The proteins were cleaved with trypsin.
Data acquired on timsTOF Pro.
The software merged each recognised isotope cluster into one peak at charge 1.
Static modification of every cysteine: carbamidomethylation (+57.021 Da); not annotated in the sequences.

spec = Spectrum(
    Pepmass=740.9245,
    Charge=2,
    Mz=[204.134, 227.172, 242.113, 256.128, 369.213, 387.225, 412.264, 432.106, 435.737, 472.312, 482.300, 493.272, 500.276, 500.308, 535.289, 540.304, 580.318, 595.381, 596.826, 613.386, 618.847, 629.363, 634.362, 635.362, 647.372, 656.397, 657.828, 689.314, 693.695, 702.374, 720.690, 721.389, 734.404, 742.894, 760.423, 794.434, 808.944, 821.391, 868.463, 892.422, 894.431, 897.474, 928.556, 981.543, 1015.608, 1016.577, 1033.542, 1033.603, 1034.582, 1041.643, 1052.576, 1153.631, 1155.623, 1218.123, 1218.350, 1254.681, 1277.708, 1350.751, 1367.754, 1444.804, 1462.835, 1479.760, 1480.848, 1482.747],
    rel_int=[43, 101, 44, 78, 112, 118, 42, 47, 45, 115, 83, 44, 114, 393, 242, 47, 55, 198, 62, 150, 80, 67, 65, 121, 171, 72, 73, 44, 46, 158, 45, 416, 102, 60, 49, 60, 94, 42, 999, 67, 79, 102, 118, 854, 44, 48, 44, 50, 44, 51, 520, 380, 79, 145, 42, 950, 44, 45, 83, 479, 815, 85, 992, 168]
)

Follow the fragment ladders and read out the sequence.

A neutral mass of 1479.834 Da follows from the precursor at m/z 740.9245 with charge 2+.

The y ladder begins at 19.018 (water plus a proton) and is read from the C-terminus:
y2 204.134: +185.116 = maybe G + K; order not shown
y ion 535.289: +331.155 = residues not identified by this step
y ion 634.362: +99.073 = V
y ion 721.389: +87.027 = S
y ion 868.463: +147.074 = F
y ion 981.543: +113.080 = L/I
y ion 1052.576: +71.033 = A
y ion 1153.631: +101.055 = T
y ion 1254.681: +101.050 = T
y ion 1367.754: +113.073 = L/I
Interval from the last y ion to the full peptide (MH+): 113.09 = L/I

Reading from the N-terminal end, the b series starts at a proton (1.007):
b2 227.172: +226.165 = tentatively L/I + L/I
b ion 500.308: +273.136 = residues not identified by this step
b ion 613.386: +113.078 = L/I
b ion 1033.603: +420.217 = residues not identified by this step

Joining the ladders at b 1033.603 and y 535.289: 87.04 = S
Joining the ladders at b 1033.603 and y 204.134: 244.11 = maybe F + P, or L/I + M; order not shown

From these steps alone: LLTTALFSVS[244.11][185.116]. Mass does not tell L from I, so L stands for either.

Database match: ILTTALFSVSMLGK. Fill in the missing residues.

ML weighs 244.125, for the gap of 244.11.
GK weighs 185.116, for the gap of 185.116.
Peptide mass: 1479.837 Da (calculated).

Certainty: confident
Fragment matches:
  204.134 y2
  227.172 b2
  387.225 internal-LTTA
  472.312 a5
  482.300 b5-H2O
  500.308 b5
  535.289 y5
  595.381 b6-H2O
  613.386 b6
  618.847 y12-H2O²⁺
  634.362 y6
  721.389 y7
  868.463 y8
  928.556 b9-H2O
  981.543 y9
  1033.603 b10
  1034.582 y10-H2O
  1052.576 y10
  1153.631 y11
  1254.681 y12
  1277.708 b12
  1350.751 y13-NH3
  1367.754 y13
  1480.848 precursor